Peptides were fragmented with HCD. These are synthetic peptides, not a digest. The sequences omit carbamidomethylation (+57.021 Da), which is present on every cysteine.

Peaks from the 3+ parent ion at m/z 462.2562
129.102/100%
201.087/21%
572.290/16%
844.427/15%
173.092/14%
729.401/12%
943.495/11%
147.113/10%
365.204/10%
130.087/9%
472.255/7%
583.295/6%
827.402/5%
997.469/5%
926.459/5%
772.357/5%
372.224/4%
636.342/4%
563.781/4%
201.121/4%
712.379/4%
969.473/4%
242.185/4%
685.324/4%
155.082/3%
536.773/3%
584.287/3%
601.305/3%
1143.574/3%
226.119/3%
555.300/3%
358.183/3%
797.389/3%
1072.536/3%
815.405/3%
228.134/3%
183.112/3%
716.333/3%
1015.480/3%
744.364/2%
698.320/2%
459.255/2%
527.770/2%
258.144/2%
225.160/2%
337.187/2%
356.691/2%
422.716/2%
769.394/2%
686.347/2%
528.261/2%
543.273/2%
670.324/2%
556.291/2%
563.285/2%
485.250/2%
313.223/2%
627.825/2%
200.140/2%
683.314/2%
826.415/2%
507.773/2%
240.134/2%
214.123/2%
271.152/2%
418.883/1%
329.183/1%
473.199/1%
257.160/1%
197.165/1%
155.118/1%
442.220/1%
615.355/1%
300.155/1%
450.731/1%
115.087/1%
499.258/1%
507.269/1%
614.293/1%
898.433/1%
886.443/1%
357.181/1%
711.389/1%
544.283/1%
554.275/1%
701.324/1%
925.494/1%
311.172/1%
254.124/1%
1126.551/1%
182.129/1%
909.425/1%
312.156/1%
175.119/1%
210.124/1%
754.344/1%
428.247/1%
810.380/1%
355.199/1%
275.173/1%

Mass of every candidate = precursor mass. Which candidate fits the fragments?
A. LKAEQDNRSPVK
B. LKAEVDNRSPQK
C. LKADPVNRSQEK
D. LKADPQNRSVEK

B; LKAEVDNRSPQK. Ion matches (b and y): 10 for A, 19 for B, 10 for C and 10 for D.

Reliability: 99%
Annotation: y1 +K = 147.11 | y2 +Q = 275.17 | y3 +P = 372.22 | y4 +S = 459.26 | y5 +R = 615.36 | y6 +N = 729.40 | y6++ = 365.20 | y7 +D = 844.43 | y7++ = 422.72 | y8 +V = 943.50 | y8++ = 472.26 | y9 +E = 1072.54 | y9++ = 536.77 | y9+++ = 358.18 | y10 +A = 1143.57 | y10++ = 572.29 | y11++ +K = 636.34 | b2 +LK = 242.19 | b3 +A = 313.22 | b9++ = 507.27 | y1-H2O = 129.10 | y1-NH3 = 130.09 | y2-H2O = 257.16 | y2-NH3 = 258.14 | y3-NH3 = 355.20 | y6-H2O = 711.39 | y6-NH3 = 712.38 | y6-NH3++ = 356.69 | y7-H2O = 826.42 | y7-NH3 = 827.40 | y8-H2O = 925.49 | y8-NH3 = 926.46 | y9-H2O++ = 527.77 | y9-NH3++ = 528.26 | y10-NH3 = 1126.55 | y10-H2O++ = 563.29 | y10-NH3++ = 563.78 | y11-NH3++ = 627.83 | b2-NH3 = 225.16 | internal AEV = 300.16 | internal KAE-H2O = 311.17 | internal KAE = 329.18 | internal KAEV = 428.25 | internal VDNR = 485.25 | b9++ isotope = 507.77